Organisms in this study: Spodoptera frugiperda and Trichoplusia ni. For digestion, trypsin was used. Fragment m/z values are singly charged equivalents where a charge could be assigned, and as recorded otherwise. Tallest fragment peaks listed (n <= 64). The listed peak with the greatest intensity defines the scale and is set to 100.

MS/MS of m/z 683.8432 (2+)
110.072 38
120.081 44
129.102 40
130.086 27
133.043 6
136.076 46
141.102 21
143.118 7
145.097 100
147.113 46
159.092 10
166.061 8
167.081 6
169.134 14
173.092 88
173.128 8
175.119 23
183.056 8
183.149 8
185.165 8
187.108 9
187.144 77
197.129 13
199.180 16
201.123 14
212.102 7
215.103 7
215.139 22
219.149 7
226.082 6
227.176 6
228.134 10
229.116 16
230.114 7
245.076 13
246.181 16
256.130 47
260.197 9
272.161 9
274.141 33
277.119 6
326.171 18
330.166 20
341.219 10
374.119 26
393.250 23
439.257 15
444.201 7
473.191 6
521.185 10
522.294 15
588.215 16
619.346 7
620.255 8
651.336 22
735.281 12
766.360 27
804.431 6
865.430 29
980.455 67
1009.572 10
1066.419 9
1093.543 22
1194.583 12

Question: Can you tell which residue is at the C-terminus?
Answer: Lysine, i.e. K.

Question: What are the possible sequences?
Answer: TATLDVDEEFVK
Match confidence: 99%

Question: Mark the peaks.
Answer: F immonium at 120.081, y1-H2O at 129.102, y1-NH3 at 130.086, a2 at 145.097, y1 at 147.113, b2 at 173.092, int. DV-CO at 187.108, int. TL-CO at 187.144, int. TL-H2O at 197.129, int. LD-CO at 201.123, int. DV at 215.103, int. TL at 215.139, int. LD at 229.116, int. DE at 245.076, y2 at 246.181, b3-H2O at 256.130, b3 at 274.141, int. EF at 277.119, int. TLD at 330.166, int. DEE at 374.119, y3 at 393.250, int. VDEE at 473.191, int. DEEF at 521.185, y4 at 522.294, y5 at 651.336, y6 at 766.360, y7 at 865.430, y8 at 980.455, y9 at 1093.543, y10 at 1194.583